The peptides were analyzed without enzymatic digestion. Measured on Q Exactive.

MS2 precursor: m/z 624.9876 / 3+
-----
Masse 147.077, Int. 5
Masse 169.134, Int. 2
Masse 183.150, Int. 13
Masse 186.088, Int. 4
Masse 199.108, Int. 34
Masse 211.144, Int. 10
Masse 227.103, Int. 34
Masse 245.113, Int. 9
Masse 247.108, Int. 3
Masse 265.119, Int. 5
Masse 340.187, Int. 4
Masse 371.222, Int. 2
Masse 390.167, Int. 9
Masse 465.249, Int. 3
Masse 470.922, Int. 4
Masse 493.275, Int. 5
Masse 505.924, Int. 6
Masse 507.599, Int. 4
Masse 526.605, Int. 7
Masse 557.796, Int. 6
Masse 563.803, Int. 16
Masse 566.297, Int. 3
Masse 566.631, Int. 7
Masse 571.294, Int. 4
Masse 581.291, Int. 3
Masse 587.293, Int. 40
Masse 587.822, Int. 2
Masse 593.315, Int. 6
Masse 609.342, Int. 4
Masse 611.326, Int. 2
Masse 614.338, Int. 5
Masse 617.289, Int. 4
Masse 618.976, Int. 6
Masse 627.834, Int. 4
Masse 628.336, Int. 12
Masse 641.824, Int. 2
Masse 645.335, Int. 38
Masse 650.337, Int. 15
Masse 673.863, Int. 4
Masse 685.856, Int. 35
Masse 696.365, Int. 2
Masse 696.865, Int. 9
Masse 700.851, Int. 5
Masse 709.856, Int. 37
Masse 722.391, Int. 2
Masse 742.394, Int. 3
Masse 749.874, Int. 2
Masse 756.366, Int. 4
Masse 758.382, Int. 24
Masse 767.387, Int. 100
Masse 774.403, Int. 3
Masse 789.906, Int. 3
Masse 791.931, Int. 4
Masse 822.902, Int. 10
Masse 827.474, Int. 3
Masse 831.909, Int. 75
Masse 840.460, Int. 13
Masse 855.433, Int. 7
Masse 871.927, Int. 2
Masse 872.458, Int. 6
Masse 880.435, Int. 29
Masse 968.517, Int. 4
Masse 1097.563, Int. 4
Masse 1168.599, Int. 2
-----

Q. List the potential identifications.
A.
  LPEYANAEIVRTRDPE (very strong, 99%)

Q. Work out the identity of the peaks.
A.
- a2, 183.150
- int(AN), 186.088
- b2, 211.144
- y2-H2O, 227.103
- y2, 245.113
- b3, 340.187
- int(PEY), 390.167
- y8²⁺, 493.275
- y9²⁺, 557.796
- y15³⁺, 587.293
- y10²⁺, 593.315
- y5, 617.289
- y11-NH3²⁺, 641.824
- y11²⁺, 650.337
- y12²⁺, 685.856
- y6-NH3, 756.366
- y13-H2O²⁺, 758.382
- y13²⁺, 767.387
- y14-H2O²⁺, 822.902
- y14²⁺, 831.909
- y7-NH3, 855.433
- y15-NH3²⁺, 871.927
- y7, 872.458
- y15²⁺, 880.435
- y8-NH3, 968.517
- y9-NH3, 1097.563
- y10-NH3, 1168.599